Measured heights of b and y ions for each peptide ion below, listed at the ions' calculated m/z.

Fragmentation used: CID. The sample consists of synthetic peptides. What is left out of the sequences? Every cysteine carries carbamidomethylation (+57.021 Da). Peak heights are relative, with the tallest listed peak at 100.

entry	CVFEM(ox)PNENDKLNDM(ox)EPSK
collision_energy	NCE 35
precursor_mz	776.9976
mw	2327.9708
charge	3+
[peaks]
[260.106, 5] b2|[331.198, 2] y3|
[407.175, 6] b3|[536.217, 3] b4|
[539.266, 2] y9++|[596.779, 1] y10++|
[607.276, 7] y5|[653.801, 3] y11++|
[683.253, 6] b5|[690.782, 5] b11++|
[718.322, 2] y12++|[722.303, 2] y6|
[747.324, 1] b12++|[823.870, 37] y14++|
[836.345, 4] y7|[861.859, 5] b14++|
[897.388, 18] y15++|[949.430, 3] y8|
[961.909, 21] y16++|[999.898, 2] b16++|
[1035.443, 100] y17++|[1077.525, 1] y9
$$$$

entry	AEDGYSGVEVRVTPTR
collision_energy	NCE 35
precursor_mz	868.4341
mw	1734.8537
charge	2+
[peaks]
[373.135, 2] b4|[474.267, 2] y4|
[557.322, 1] y10++|[573.336, 2] y5|
[600.838, 2] y11++|[710.881, 100] y13++|
[768.394, 23] y14++|[828.505, 8] y7|
[908.363, 1] b9|[1163.533, 2] b11|
[1363.649, 2] b13|[1561.749, 2] b15
$$$$

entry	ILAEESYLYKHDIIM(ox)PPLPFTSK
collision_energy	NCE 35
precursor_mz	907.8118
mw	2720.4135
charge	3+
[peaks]
[427.255, 1] b4|[443.755, 4] y8++|
[517.273, 1] y9++|[556.298, 1] b5|
[579.314, 9] y5|[674.351, 1] b11++|
[731.864, 13] b12++|[756.400, 6] y13++|
[788.406, 16] b13++|[789.451, 10] y7|
[806.393, 4] b7|[820.447, 7] y14++|
[844.948, 15] b14++|[886.503, 100] y8|
[918.466, 5] b15++|[919.477, 4] b8|
[958.521, 8] y16++|[966.992, 2] b16++|
[1015.519, 2] b17++|[1033.539, 19] y9|
[1040.053, 8] y17++|[1072.061, 8] b18++|
[1082.540, 4] b9|[1083.569, 14] y18++|
[1146.623, 10] y10|[1148.090, 10] y19++|
[1194.121, 4] b20++|[1212.611, 7] y20++|
[1244.645, 2] b21++|[1248.130, 25] y21++|
[1259.707, 3] y11|[1304.672, 2] y22++|
[1374.734, 2] y12|[1462.721, 3] b12|
[1511.793, 1] y13|[1575.805, 2] b13|
[1688.889, 2] b14
$$$$

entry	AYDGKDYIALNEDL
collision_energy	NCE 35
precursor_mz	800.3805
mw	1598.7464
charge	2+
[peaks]
[247.129, 2] y2|[350.135, 3] b3|
[376.171, 4] y3|[463.716, 1] b8++|
[490.214, 29] y4|[535.251, 2] b5|
[555.777, 2] b10++|[603.298, 20] y5|
[612.798, 3] b11++|[625.817, 2] y11++|
[650.278, 7] b6|[674.336, 51] y6|
[677.320, 36] b12++|[683.330, 16] y12++|
[734.833, 36] b13++|[764.862, 5] y13++|
[787.420, 11] y7|[813.341, 12] b7|
[926.425, 86] b8|[950.483, 5] y8|
[997.463, 38] b9|[1065.510, 5] y9|
[1110.547, 100] b10|[1193.605, 1] y10|
[1224.589, 13] b11|[1250.626, 6] y11|
[1353.632, 8] b12|[1365.653, 5] y12|
[1468.659, 1] b13
$$$$

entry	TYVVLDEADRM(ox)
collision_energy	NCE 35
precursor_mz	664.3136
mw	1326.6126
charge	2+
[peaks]
[265.118, 35] b2|[319.134, 7] y5++|
[322.154, 11] y2|[364.187, 44] b3|
[376.648, 22] y6++|[433.190, 6] y7++|
[437.181, 35] y3|[463.255, 37] b4|
[508.218, 37] y4|[532.258, 41] y9++|
[576.339, 57] b5|[581.791, 96] b10++|
[613.790, 24] y10++|[637.261, 61] y5|
[691.366, 15] b6|[752.288, 100] y6|
[820.409, 15] b7|[865.372, 94] y7|
[891.446, 15] b8|[964.440, 74] y8|
[1006.473, 9] b9|[1063.509, 39] y9|
[1162.574, 46] b10
$$$$